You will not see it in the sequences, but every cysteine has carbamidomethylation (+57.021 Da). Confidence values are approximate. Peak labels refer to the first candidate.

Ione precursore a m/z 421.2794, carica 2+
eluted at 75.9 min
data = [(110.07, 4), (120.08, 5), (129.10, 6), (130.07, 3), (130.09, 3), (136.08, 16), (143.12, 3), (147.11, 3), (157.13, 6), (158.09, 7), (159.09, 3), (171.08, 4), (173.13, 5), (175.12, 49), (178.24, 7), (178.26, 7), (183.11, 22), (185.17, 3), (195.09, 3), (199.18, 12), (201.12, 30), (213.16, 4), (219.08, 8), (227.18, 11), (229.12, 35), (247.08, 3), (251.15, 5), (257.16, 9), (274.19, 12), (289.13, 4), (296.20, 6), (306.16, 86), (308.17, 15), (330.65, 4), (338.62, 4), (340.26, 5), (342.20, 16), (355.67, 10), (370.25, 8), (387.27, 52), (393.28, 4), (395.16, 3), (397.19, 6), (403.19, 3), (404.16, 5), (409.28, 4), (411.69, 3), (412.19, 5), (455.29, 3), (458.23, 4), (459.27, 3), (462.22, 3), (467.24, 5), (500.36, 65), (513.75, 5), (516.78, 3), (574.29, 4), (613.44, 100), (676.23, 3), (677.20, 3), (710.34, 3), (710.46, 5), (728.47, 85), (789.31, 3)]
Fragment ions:
m/z 175.12: y1
m/z 274.19: y2
m/z 387.27: y3
m/z 500.36: y4
m/z 613.44: y5
m/z 728.47: y6
m/z 229.12: b2
m/z 342.20: b3
m/z 455.29: b4
m/z 158.09: y1-NH3
m/z 257.16: y2-NH3
m/z 370.25: y3-NH3
m/z 710.46: y6-H2O
m/z 201.12: a2
m/z 185.17: LV-CO internal
m/z 199.18: LL-CO internal
m/z 213.16: LV internal
m/z 227.18: LL internal
m/z 340.26: LLL internal
Candidate: LDLLLVR 0.99
Calculated mass: 840.5433 Da | Precursor error: +1.1 ppm | Observed mass: 840.544 Da | Stretches of unproven order: none

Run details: Source species: Moorella thermoacetica ATCC 39073. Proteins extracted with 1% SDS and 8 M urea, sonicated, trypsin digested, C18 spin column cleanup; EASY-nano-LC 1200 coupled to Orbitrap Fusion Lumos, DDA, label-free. Sample conditions: strain: ATCC 39073. Peptides were produced with trypsin as the protease. Instrument: Orbitrap Fusion Lumos (fragmentation by HCD).